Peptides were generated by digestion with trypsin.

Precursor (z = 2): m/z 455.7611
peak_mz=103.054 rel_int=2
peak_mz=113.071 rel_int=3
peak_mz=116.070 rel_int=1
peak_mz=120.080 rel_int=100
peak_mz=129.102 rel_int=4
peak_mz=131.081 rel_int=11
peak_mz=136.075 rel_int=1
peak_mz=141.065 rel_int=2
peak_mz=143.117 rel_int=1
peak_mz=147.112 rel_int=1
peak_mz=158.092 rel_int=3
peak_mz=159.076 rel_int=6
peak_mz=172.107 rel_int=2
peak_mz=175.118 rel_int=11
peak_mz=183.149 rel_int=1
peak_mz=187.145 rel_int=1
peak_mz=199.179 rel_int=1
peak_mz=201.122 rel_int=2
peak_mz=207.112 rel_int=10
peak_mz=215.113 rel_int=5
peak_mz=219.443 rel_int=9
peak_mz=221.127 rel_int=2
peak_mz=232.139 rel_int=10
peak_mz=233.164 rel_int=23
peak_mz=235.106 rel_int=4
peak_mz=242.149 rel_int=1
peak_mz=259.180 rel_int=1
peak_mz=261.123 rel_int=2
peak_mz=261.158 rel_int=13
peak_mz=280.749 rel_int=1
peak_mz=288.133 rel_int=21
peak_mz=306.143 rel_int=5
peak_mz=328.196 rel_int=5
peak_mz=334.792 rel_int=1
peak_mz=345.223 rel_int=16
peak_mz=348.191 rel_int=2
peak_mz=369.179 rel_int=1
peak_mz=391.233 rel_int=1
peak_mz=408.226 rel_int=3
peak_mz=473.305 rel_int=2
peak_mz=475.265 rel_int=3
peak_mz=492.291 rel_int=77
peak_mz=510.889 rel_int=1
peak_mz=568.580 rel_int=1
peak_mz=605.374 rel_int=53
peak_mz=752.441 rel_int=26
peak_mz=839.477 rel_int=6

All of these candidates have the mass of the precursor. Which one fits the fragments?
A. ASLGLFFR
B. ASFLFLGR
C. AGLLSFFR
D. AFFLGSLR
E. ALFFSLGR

The answer is B.

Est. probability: 99%
Peak identities:
120.08 → imm(F)
131.08 → a2
141.07 → b2-H2O
158.09 → y1-NH3
159.08 → b2
175.12 → y1
207.11 → internal-SF-CO
215.11 → y2-NH3
232.14 → y2
233.16 → internal-FL-CO
235.11 → internal-SF
261.16 → internal-FL
288.13 → b3-H2O
306.14 → b3
328.20 → y3-NH3
345.22 → y3
348.19 → internal-SFL
408.23 → internal-FLF
475.27 → y4-NH3
492.29 → y4
605.37 → y5
752.44 → y6
839.48 → y7